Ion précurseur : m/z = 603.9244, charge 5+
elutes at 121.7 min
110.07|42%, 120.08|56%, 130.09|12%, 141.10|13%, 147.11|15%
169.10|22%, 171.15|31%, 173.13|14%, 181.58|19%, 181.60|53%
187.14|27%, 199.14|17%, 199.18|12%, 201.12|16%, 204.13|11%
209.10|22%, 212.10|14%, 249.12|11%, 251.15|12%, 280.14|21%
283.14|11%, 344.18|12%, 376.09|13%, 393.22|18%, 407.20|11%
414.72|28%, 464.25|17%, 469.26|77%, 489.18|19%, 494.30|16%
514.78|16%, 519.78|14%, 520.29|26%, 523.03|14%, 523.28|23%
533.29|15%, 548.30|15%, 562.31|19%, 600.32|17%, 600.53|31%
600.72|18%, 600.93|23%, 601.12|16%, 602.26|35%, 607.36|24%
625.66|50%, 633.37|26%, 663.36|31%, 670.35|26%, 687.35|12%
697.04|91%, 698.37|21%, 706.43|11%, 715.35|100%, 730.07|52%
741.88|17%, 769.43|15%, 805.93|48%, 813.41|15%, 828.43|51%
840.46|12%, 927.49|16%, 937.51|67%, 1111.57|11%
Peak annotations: [(147.11, "y_1+ +K"), (533.29, "y_5+"), (670.35, "y_6+ +H"), (769.43, "y_7+ +V"), (840.46, "y_8+ +A"), (937.51, "y_9+ +P"), (469.26, "y_9++"), (519.78, "y_10++ +T"), (741.88, "y_14++"), (625.66, "y_18+++"), (663.36, "y_19+++ +L"), (697.04, "y_20+++ +T"), (730.07, "y_21+++ +V"), (602.26, "b_5+"), (715.35, "b_6+ +L"), (828.43, "b_7+ +L"), (414.72, "b_7++"), (927.49, "b_8+ +V"), (464.25, "b_8++"), (514.78, "b_9++ +T"), (130.09, "y_1-NH3+"), (562.31, "b_10-H2O++"), (199.18, "a_2+"), (687.35, "a_6+"), (600.32, "prec-H2O^5"), (600.53, "prec-NH3^5"), (141.10, "int. PA-CO"), (169.10, "int. PA"), (173.13, "int. LS-CO"), (201.12, "int. LS"), (209.10, "int. AH"), (249.12, "int. FT"), (251.15, "int. HL"), (280.14, "int. AAH"), (376.09, "int. SHC[+47.9847]"), (393.22, "int. LAAH"), (489.18, "int. LSHC[+47.9847]"), (110.07, "immonium H"), (120.08, "immonium F"), (600.72, "prec-NH3^5 isotope")]
First choice: LLSHC[+47.9847]LLVTLAAHLPAEFTPAVHASLDK
Probability: 80%
Other possibilities: another sequence or form, probability 20%
Observed mass: 3014.586 Da

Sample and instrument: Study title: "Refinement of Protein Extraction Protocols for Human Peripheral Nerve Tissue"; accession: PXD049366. Species of origin: Homo sapiens. Conditions of this sample: material: sural nerve tissue, fresh frozen; extract: RIPA buffer then 8 M urea, Bullet Blender; dose: 4700 µg tissue. Proteins were cut into peptides with trypsin. The instrument in this experiment was Orbitrap Eclipse; ions were fragmented by HCD.